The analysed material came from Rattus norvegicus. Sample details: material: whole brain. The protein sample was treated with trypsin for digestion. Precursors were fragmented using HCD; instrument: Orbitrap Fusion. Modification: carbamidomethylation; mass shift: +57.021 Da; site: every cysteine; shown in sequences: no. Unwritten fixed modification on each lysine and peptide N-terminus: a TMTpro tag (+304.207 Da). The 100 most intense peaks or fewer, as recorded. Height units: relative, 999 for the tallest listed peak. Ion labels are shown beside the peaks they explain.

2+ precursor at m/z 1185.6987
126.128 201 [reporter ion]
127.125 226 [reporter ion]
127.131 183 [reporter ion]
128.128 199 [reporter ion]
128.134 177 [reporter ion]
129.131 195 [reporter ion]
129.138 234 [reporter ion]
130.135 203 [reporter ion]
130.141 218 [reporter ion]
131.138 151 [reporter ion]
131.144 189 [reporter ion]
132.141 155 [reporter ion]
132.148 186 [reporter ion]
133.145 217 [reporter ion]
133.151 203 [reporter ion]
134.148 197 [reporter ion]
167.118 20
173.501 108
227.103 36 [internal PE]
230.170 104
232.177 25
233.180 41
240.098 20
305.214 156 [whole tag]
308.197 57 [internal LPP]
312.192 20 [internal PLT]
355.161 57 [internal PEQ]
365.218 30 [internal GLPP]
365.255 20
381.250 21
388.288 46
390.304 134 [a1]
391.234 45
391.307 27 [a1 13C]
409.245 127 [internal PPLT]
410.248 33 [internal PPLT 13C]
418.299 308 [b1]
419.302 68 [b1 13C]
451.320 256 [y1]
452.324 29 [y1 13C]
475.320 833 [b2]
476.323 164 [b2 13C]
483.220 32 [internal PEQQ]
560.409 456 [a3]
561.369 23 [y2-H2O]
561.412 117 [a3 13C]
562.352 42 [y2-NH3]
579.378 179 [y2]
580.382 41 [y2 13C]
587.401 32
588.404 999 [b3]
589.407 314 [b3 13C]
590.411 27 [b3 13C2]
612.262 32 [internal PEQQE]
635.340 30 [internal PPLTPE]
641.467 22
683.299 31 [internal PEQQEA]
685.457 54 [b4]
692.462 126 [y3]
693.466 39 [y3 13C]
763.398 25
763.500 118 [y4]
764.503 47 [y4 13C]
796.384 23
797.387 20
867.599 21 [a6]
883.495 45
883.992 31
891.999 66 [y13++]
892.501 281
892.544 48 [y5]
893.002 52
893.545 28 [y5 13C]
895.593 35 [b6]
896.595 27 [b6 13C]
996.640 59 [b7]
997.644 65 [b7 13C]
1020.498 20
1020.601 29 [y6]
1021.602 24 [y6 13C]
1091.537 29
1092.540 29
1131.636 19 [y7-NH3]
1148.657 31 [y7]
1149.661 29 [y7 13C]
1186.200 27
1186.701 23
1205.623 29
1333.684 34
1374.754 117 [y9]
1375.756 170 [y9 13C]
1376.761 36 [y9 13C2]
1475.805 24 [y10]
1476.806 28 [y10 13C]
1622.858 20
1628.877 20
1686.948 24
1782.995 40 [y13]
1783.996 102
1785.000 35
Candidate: LGLPPLTPEQQEALQK (prob. 99%)
Modifications: only the fixed ones; Chemical formula: C95[13C]14H182N22[15N]4O31; Precursor mass error: +0.6 ppm; Bonds covered: 13 of 15; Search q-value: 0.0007; Protein: Poly(U)-binding-splicing factor PUF60 (Puf60, Q9WV25); Position in protein: 59-74; Precursor neutral mass: 2369.383 Da; Stretches of unproven order: P5-L6, P8-E9